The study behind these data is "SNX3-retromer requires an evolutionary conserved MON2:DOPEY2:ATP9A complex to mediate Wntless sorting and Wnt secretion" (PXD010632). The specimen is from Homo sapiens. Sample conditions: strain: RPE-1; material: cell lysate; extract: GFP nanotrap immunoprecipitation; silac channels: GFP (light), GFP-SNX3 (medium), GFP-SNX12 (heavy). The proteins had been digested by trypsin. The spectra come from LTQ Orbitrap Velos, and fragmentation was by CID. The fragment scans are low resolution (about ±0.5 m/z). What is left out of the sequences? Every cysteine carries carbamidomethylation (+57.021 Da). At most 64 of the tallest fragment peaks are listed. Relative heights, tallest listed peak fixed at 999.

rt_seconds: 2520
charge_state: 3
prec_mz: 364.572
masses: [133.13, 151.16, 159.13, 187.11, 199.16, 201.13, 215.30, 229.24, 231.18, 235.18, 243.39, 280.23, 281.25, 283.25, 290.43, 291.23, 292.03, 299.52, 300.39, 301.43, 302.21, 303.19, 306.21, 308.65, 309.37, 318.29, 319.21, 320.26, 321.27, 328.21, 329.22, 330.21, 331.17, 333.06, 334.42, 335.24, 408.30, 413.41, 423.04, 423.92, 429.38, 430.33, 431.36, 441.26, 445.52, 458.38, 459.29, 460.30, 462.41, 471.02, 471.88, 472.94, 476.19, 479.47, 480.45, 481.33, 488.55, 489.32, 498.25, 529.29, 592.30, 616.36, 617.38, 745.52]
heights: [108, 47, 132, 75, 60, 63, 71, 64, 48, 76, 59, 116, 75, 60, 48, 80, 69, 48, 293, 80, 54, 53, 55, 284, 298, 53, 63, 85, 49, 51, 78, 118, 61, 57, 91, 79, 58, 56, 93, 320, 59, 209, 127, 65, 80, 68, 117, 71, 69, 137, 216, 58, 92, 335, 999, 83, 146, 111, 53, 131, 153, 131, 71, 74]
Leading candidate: K[Label:2H(4)]LTEWFK[Label:2H(4)]K[Label:2H(4)] [very strong]
Intensity explained: 38%
Backbone bonds with an ion: 7 of 7
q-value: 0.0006
Protein match: Stalled ribosome sensor GCN1 (GCN1, Q92616)
Location: 424-431
Protein's organism: Homo sapiens
Neutral mass: 1090.694 Da
Peak assignments:
- 151.16: y1
- 283.25: y2
- 430.33: y3
- 616.36: y4
- 308.65: y4²⁺
- 745.52: y5
- 423.92: y6²⁺
- 480.45: y7²⁺
- 476.19: b4
- 133.13: y1-H2O
- 329.22: b3-H2O
- 330.21: b3-NH3
- 319.21: a3
- 159.13: immonium W
- 617.38: y4 13C